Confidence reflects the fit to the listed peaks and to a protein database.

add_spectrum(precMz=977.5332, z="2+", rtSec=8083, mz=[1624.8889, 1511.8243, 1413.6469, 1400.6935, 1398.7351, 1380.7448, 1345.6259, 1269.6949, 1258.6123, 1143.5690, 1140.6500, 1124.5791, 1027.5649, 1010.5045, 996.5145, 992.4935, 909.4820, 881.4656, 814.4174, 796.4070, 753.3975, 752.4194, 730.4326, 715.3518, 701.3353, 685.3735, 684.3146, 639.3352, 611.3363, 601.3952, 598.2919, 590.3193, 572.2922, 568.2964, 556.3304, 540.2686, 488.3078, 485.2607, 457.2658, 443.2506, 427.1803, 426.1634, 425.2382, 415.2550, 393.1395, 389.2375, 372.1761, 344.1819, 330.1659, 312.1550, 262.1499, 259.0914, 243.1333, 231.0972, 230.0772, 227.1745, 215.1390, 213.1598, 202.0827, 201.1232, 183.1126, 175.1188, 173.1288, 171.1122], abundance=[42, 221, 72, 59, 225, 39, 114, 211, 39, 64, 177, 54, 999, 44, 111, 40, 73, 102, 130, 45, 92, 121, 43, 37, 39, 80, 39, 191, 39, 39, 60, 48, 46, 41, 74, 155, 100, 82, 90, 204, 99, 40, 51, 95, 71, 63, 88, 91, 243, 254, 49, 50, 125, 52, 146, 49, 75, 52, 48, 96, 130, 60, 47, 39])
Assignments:
- 389.2375: y3 +IEK
- 488.3078: y4 +V
- 601.3952: y5 +I
- 730.4326: y6 +E
- 1027.5649: y9 +PAE
- 1140.6500: y10 +I
- 1269.6949: y11 +E
- 1398.7351: y12 +E
- 1511.8243: y13 +L
- 1624.8889: y14 +I
- 201.1232: b2 +VT
- 330.1659: b3 +E
- 443.2506: b4 +I
- 556.3304: b5 +L
- 685.3735: b6 +E
- 814.4174: b7 +E
- 183.1126: b2-H2O
- 312.1550: b3-H2O
- 425.2382: b4-H2O
- 796.4070: b7-H2O
- 909.4820: b8-H2O
- 173.1288: a2
- 415.2550: a4
- 213.1598: int. IV
- 215.1390: int. EI-CO
- 227.1745: int. IL
- 231.0972: int. TE
- 243.1333: int. EI
- 259.0914: int. EE
- 344.1819: int. TEI
- 372.1761: int. LEE
- 427.1803: int. PAEE
- 457.2658: int. TEIL
- 485.2607: int. EILE
- 540.2686: int. PAEEI
- 639.3352: int. PAEEIV
Candidates, best first:
- VTEILEEIPAEEIVIEK - firm, 99%
Modified residues: none | Formula: C88H148N18O31 | Intensity explained: 73% | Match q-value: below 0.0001 | Protein: Type IV pilus assembly protein TapB (tapB, O67782) | Residues: 146-162 | Species: Aquifex aeolicus | Observed mass: 1953.052 Da | Order not shown by the fragments: V1-T2, P9-E11, I15-K17

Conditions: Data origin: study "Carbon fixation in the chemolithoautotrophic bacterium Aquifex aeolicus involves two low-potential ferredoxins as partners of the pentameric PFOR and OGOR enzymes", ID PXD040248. Sample origin: Aquifex aeolicus. Peptides were generated by digestion with trypsin. MS instrument: Q Exactive | fragmentation: HCD.